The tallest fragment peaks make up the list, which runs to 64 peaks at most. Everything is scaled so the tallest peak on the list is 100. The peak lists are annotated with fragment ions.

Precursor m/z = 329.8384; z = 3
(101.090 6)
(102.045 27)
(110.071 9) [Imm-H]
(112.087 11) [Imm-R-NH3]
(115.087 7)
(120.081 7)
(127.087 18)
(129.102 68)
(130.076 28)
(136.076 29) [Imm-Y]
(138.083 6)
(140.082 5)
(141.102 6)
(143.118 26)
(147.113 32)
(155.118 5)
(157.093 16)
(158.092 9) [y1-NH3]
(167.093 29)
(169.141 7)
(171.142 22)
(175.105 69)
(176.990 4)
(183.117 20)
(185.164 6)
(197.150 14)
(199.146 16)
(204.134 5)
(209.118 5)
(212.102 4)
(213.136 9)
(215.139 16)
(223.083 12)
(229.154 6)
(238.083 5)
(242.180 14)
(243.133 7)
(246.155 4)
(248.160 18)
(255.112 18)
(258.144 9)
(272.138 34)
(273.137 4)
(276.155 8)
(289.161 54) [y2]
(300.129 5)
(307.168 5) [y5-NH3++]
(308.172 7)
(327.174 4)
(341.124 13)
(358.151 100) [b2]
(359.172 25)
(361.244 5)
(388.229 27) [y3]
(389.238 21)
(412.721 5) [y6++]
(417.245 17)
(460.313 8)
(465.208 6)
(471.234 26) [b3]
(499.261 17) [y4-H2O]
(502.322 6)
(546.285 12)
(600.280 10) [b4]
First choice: YH[+57.0215]IEVNR
Chance of being right: 85%
Other possibilities: none close
PTMs: carbamidomethylation on H2
Chemical formula: C43H66N14O13
Calculated mass: 986.4934 Da
Error: -0.0 ppm
Cleavages seen: 5 of 6
Organism: Homo sapiens
Measured neutral mass: 986.493 Da
Order not fixed by the main ion series: N6-R7

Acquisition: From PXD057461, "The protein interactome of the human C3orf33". Derived from Homo sapiens. The study maps the protein interaction partners of the poorly characterised human protein C3orf33. U2OS cells stably expressing C3orf33 with an N-terminal or C-terminal 3xFlag tag were used for anti-Flag affinity purification followed by mass spectrometry. Conditions of this sample: strain: U2OS; material: cells; genotype: stable expression of 3xFlag-tagged C3orf33; treatment: anti-Flag affinity purification; medium: DMEM high glucose with 10% FBS; extract: anti-Flag bead eluate (3xFlag peptide competition). Proteins were cut into peptides with trypsin. The experiment used Q Exactive as its mass spectrometer.